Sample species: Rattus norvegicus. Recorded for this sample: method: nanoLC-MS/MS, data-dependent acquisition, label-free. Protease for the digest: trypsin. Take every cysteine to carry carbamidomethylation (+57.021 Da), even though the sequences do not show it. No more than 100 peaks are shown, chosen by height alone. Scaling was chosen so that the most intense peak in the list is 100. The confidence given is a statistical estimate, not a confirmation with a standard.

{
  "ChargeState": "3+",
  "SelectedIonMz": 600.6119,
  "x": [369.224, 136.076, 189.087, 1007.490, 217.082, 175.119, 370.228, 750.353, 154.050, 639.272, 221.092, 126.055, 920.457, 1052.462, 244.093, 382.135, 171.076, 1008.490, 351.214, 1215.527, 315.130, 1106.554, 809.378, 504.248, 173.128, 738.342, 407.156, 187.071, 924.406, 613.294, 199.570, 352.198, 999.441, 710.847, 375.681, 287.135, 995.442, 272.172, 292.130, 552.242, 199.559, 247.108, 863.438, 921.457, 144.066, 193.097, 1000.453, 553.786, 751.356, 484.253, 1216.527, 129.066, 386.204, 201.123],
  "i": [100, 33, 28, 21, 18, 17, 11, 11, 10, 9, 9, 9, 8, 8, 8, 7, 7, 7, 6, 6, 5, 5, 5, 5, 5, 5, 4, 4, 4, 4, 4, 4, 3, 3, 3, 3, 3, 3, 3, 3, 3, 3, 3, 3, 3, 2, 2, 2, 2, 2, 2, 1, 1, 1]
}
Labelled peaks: y3+ = 369.224; imm(Y) = 136.076; a2+ = 189.087; y9+ = 1007.490; b2+ = 217.082; y1+ = 175.119; y3+ iso1 = 370.228; y6+ = 750.353; internal YG = 221.092; y8+ = 920.457; internal GAD = 244.093; internal HED = 382.135; y9+ iso1 = 1008.490; y3-H2O+ = 351.214; internal GADA = 315.130; y10+ = 1106.554; y9++ = 504.248; internal YGAD = 407.156; internal AD = 187.071; y5+ = 613.294; y3-NH3+ = 352.198; y14++ = 710.847; y6++ = 375.681; y2+ = 272.172; internal YGA = 292.130; y7+ = 863.438; y8+ iso1 = 921.457; internal YG-CO = 193.097; y10++ = 553.786; y6+ iso1 = 751.356; y4+ = 484.253; internal GA = 129.066
Proposed peptide: SEYGADAVSGLHEDPPR - 99%
Calculated mass: 1798.8122 Da | Mass error: +0.9 ppm | Matched intensity: 78% | Protein: Beta-glucuronidase (Gusb, P06760) | Position in protein: 535-551 | Taxon: Rattus norvegicus | Residues whose order the peaks leave open: S1-E2, G4-A7